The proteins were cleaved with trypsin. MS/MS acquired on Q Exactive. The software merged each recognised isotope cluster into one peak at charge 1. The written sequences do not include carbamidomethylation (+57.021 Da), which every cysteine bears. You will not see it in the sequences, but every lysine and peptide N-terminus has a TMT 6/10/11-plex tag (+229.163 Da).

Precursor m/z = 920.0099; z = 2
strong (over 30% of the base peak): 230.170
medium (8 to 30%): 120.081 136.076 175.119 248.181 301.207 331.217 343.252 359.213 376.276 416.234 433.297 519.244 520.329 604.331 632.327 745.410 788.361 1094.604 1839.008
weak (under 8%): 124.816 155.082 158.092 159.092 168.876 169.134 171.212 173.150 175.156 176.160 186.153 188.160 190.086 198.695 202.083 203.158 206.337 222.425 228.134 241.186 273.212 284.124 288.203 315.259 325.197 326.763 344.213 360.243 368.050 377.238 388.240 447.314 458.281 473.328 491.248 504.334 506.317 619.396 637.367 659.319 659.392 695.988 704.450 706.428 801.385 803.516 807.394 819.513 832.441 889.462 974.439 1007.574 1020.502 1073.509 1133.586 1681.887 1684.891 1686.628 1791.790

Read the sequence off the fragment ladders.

The precursor m/z of 920.0099 at charge 2+ translates to a neutral mass of 1838.005 Da.

y ladder, read from the C-terminal end, beginning with water plus a proton (19.018):
y1 376.276: +357.258 = K(+229.16)
y2 433.297: +57.021 = G
y3 520.329: +87.032 = S
y4 619.396: +99.067 = V
y5 706.428: +87.032 = S
y6 819.513: +113.085 = L/I
y8 1007.574: +188.061 = a gap consistent with G + M, or S + T
y9 1094.604: +87.030 = S
Last y ion to MH+: 744.41 = residues left unassigned

For the b series, read from the N-terminus and start from a proton (1.007):
b1 359.213: +358.206 = E with the terminal +229.16
b2 519.244: +160.031 = C(+57.02)
b3 632.327: +113.083 = L/I
b4 745.410: +113.083 = L/I
b5 832.441: +87.031 = S
b6 889.462: +57.021 = G
b7 1020.502: +131.040 = M
b8 1133.586: +113.084 = L/I

Peptide: ECIISGMLSVSGK | calculated mass: 1838.005 Da. The steps do not tell L from I, so the letters chosen there are not shown by the ladders.

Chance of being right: 0.98
Fragment annotation: [(376.276, "y1 +K"), (433.297, "y2 +G"), (520.329, "y3 +S"), (619.396, "y4 +V"), (706.428, "y5 +S"), (819.513, "y6 +L"), (1007.574, "y8 +GM"), (1094.604, "y9 +S"), (359.213, "b1 +E"), (519.244, "b2 +C"), (632.327, "b3 +I"), (745.410, "b4 +I"), (832.441, "b5 +S"), (889.462, "b6 +G"), (1020.502, "b7 +M"), (1133.586, "b8 +L"), (331.217, "a1"), (491.248, "a2"), (604.331, "a3"), (1839.008, "precursor"), (230.170, "whole tag")]